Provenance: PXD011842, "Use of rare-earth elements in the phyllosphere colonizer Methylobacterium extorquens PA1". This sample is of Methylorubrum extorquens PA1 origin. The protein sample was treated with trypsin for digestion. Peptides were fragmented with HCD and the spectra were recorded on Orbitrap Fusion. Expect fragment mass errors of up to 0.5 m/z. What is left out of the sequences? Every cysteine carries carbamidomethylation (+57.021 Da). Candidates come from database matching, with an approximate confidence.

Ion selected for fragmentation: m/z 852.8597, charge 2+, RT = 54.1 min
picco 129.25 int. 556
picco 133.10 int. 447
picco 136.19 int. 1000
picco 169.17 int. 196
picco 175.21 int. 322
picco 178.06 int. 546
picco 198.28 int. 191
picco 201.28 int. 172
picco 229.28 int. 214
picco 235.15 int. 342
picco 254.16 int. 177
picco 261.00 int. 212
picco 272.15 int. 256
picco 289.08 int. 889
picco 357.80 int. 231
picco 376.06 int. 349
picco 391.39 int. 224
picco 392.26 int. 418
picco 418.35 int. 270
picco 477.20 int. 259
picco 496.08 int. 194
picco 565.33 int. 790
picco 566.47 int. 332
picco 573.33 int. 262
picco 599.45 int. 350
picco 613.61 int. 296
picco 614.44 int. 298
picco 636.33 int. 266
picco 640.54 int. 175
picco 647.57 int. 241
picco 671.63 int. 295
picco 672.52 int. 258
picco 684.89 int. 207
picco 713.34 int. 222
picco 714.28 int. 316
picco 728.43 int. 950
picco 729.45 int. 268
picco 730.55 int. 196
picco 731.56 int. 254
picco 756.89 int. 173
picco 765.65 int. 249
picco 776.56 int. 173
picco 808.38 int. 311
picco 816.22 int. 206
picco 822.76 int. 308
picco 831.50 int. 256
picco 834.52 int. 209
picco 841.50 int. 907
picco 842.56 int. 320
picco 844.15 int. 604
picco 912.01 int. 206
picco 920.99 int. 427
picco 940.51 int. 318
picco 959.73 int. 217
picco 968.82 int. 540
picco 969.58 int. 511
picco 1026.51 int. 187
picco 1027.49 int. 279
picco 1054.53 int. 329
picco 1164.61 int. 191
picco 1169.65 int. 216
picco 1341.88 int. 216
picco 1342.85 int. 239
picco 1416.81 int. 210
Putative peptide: CQSCDNVLYFENR (confidence 99%)
Modified residues: only the fixed ones
Monoisotopic mass: 1703.7032 Da
Bonds covered: 9 of 12
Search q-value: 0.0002
Fragment assignments:
y1+: 175.21
y3+: 418.35
y4+: 565.33
y5+: 728.43
y6+: 841.50
y7+: 940.51
y8+: 1054.53
y9+: 1169.65
b3+: 376.06
a1+: 133.10
a2+: 261.00
b2-NH3+ or y2-NH3+: 272.15
b2+ or y2+: 289.08
y11+ or b11+: 1416.81
p-H2O++: 844.15
imm Y: 136.19
y4+ 13C: 566.47
y5+ 13C: 729.45
y6+ 13C: 842.56